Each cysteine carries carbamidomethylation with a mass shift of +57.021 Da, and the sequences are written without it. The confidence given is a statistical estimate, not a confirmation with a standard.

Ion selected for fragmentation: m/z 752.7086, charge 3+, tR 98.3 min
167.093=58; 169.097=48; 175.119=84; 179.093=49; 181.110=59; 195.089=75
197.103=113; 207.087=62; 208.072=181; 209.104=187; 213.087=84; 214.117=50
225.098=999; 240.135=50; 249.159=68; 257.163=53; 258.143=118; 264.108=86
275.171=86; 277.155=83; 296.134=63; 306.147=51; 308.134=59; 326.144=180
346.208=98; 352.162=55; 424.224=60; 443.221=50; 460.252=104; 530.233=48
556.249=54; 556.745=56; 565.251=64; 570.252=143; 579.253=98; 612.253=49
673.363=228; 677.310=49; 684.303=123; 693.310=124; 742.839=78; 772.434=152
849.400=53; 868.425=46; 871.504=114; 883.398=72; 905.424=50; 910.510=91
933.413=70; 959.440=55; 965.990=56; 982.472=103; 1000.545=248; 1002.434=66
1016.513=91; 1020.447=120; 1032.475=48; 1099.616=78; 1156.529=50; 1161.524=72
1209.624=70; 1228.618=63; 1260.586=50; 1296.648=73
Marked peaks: {"y2 +QK": 275.171, "y3 +A": 346.208, "y4 +N": 460.252, "y7 +GGV": 673.363, "y8 +V": 772.434, "y9 +V": 871.504, "y10 +E": 1000.545, "y11 +V": 1099.616, "y18^2": 965.990, "y19^2 +T": 1016.513, "b2 +SH": 225.098, "b3 +T": 326.144, "b5 +GF": 530.233, "b6 +F": 677.310, "b8 +VE": 905.424, "b9 +D": 1020.447, "b10^2 +H": 579.253, "b12^2 +VE": 693.310, "b13^2 +V": 742.839, "b16^2 +VGG": 849.400, "y2-18": 257.163, "y2-17": 258.143, "y4-17": 443.221, "b2-18": 207.087, "b3-18": 308.134, "b9-18": 1002.434, "b10-18^2": 570.252, "b12-18^2": 684.303, "b19-18^2": 982.472, "a2": 197.103, "internal VN": 214.117, "internal HTG": 296.134, "internal TGF": 306.147, "internal DHV": 352.162}
Sequence: SHTGFFVEDHVEVVGGVNAQK - secure
Calculated mass: 2255.0971 Da; Share of listed intensity explained: 66%; Protein: Uncharacterized protein Y92H12BR.3 (Y92H12BR.3, Q9BPN8); Residues: 147-167; Neutral mass: 2255.104 Da; Order not fixed by the main ion series: S1-H2, G4-F5, V7-E8, Q20-K21

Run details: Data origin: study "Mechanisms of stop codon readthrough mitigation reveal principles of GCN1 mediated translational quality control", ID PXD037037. Organisms in this study: Caenorhabditis elegans and Homo sapiens. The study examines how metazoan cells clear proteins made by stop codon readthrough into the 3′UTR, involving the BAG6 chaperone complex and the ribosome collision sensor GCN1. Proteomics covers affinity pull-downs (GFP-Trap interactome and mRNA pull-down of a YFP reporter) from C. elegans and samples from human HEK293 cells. Enzymatic digestion was performed using trypsin. Instrument = Q Exactive HF; fragmentation = HCD.